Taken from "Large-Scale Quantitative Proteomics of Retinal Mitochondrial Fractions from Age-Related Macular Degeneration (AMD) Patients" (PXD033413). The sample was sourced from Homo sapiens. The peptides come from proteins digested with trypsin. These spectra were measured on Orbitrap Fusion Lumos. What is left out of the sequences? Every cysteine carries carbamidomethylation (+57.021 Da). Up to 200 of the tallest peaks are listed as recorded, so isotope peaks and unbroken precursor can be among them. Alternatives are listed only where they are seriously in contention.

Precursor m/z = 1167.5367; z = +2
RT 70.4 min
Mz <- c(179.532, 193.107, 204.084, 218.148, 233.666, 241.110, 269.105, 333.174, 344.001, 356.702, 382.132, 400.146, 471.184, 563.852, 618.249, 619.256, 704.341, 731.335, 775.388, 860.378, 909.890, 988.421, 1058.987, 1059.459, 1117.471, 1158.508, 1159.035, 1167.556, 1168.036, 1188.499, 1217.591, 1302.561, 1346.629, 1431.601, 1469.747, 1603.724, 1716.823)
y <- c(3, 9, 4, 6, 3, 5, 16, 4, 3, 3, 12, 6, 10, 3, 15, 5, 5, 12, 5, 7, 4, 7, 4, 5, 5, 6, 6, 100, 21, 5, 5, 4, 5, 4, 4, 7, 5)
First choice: HMMAFIEQEANEKAEEIDAK
Chance of being right: 0.99
Molecular formula: C99H156N26O35S2
Theoretical neutral mass: 2333.0668 Da
Explained intensity: 51%
Bond coverage: 15 of 19
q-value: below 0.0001
Neutral mass: 2333.059 Da
Order not fixed by the main ion series: H1-M2, E15-I17, A19-K20
Peak labels: b2 269.105 | b5 618.249 | b6 731.335 | b3-H2O 382.132 | b4 471.184 | b8 988.421 | y14 1603.724 | b7 860.378 | precursor-NH3++ 1159.035 | precursor-H2O++ 1158.508 | y2 218.148 | b3 400.146 | y11 1217.591 | y15 1716.823 | y7 775.388 | b9 1117.471 | b10 1188.499 | b5 isotope 619.256 | y12 1346.629 | a2 241.110 | y6 704.341 | y3 333.174 | b11 1302.561 | b12 1431.601 | b18++ 1058.987